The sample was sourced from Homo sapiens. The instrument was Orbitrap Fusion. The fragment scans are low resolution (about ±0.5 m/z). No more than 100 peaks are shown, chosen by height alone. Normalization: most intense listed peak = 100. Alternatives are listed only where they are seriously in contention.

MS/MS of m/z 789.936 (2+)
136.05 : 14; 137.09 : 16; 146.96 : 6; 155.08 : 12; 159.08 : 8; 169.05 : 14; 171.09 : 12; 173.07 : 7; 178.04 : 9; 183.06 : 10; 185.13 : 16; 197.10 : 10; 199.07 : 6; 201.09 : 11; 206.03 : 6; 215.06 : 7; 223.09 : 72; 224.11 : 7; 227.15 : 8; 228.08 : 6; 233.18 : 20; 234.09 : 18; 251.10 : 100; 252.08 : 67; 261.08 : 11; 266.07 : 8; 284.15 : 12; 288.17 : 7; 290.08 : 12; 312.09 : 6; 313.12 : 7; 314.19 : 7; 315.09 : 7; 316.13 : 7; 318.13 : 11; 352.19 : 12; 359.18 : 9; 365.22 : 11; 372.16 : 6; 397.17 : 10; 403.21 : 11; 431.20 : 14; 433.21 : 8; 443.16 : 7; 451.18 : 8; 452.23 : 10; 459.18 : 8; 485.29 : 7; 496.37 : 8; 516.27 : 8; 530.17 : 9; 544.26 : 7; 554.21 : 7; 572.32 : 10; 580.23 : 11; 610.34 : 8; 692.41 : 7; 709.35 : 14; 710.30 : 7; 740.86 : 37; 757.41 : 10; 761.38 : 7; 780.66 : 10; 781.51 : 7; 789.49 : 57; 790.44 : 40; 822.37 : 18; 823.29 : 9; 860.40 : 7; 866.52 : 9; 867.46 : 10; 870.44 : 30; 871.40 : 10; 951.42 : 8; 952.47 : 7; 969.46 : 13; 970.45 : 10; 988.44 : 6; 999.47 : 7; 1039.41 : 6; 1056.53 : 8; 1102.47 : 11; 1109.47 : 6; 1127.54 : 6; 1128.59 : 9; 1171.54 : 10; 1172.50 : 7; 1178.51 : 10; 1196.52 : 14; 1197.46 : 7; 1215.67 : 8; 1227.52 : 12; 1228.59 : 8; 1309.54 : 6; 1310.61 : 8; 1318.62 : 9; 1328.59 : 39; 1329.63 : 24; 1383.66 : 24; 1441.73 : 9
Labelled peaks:
mz,ion
155.08,y1 +K[+8.0142]
365.22,y3 +LP
452.23,y4 +S
610.34,y6 +GT
757.41,y7 +F
870.44,y8 +L
999.47,y9 +E
1128.59,y10 +E
1227.52,y11 +V
1328.59,y12 +T
1441.73,y13 +L
251.10,b2 +HL
352.19,b3 +T
451.18,b4 +V
580.23,b5 +E
709.35,b6 +E
822.37,b7 +L
969.46,b8 +F
1127.54,b10 +GT
137.09,y1-H2O
233.18,b2-H2O
433.21,b4-H2O
951.42,b8-H2O
1109.47,b10-H2O
1196.52,b11-H2O
1309.54,b12-H2O
223.09,a2
710.30,b6 iso1
823.29,b7 iso1
871.40,y8 iso1
970.45,b8 iso1
1197.46,b11-H2O iso1
1228.59,y11 iso1
1329.63,y12 iso1
Best match: HLTVEELFGTSLPK[+8.0142]
Probability: 99%
Modifications: a heavy SILAC label on K14 | Formula: C66[13C]6H115N15[15N]2O22 | Explained intensity: 43% | Protein: mRNA-decapping enzyme 1A (DCP1A, Q9NPI6) | Species: Homo sapiens | Measured neutral mass: 1577.857 Da | Order taken from the database: G9-T10, L12-P13